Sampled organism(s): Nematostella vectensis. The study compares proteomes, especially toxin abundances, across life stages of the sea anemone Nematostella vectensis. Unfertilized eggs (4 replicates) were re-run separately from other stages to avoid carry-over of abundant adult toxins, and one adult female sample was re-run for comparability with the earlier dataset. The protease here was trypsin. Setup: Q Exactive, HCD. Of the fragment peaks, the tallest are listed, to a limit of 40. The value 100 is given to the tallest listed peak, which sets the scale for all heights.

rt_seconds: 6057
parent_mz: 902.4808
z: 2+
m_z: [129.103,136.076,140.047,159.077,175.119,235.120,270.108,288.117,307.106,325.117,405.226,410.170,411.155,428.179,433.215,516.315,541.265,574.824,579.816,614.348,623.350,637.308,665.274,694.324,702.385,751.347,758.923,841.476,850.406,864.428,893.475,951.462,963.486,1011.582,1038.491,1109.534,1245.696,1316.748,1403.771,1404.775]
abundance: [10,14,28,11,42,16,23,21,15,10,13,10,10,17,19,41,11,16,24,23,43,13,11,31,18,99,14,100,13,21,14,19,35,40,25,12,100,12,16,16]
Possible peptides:
1) GTEISAPHGIPLDLLDR [99%]
Formula: C79H130N22O26 | Matched intensity: 61% | Cleavages seen: 10 of 16 | Taxon: Nematostella vectensis | Observed mass: 1802.947 Da | Order not fixed by the main ion series: G1-T2, S5-A6, P11-D13, L14-D16
Assignments:
841.48 y7
1245.70 y11
623.35 y11²⁺
175.12 y1
516.32 y4
1011.58 y9
963.49 b10
270.11 b3-H2O
614.35 y11-H2O²⁺
288.12 b3
702.39 y13²⁺
574.82 y10²⁺
235.12 internal PH
1404.78 y13 13C
1403.77 y13
758.92 y14²⁺
893.48 precursor-H2O²⁺
850.41 b9
405.23 internal PHGI
541.27 b6-H2O
159.08 b2